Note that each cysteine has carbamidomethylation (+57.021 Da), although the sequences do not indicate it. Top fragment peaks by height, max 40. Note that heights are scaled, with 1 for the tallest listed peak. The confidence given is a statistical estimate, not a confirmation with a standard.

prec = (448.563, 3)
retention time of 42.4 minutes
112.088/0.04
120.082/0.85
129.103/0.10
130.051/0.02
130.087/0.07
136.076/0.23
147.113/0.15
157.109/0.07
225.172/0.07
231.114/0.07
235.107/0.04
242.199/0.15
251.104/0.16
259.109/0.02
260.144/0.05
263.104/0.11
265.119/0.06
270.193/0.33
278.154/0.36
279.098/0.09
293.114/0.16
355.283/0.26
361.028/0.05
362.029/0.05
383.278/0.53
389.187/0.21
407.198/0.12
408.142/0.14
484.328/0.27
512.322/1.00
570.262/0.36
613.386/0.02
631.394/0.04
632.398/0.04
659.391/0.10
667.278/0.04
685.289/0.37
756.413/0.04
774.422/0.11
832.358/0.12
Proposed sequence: RILEFDYEMK
Estimated probability: 0.99
Modifications: none
Formula: C61H94N14O18S
Calculated mass: 1342.6591 Da
Intensity explained: 94%
Protein: Sister chromatid cohesion protein DCC1 (DSCC1, Q9BVC3)
Position in protein: 196-205
Organism: Homo sapiens
Residues whose order the peaks leave open: R1-I2
Fragment ions: y1 = 147.113; y2 = 278.154; y3 = 407.198; y4 = 570.262; y5 = 685.289; y6 = 832.358; b2 = 270.193; b3 = 383.278; b4 = 512.322; b5 = 659.391; b6 = 774.422; y1-H2O = 129.103; y1-NH3 = 130.087; y2-H2O = 260.144; y3-H2O = 389.187; y5-H2O = 667.278; b6-H2O = 756.413; a2 = 242.199; a3 = 355.283; a4 = 484.328; a5 = 631.394; int(FD-CO) = 235.107; int(DY-CO) = 251.104; int(FD) = 263.104; int(YE-CO) = 265.119; int(DY) = 279.098; int(YE) = 293.114; int(DYE) = 408.142; imm(R-NH3) = 112.088; imm(F) = 120.082; imm(Y) = 136.076

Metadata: Species of origin: Homo sapiens. Fragmentation was carried out by HCD.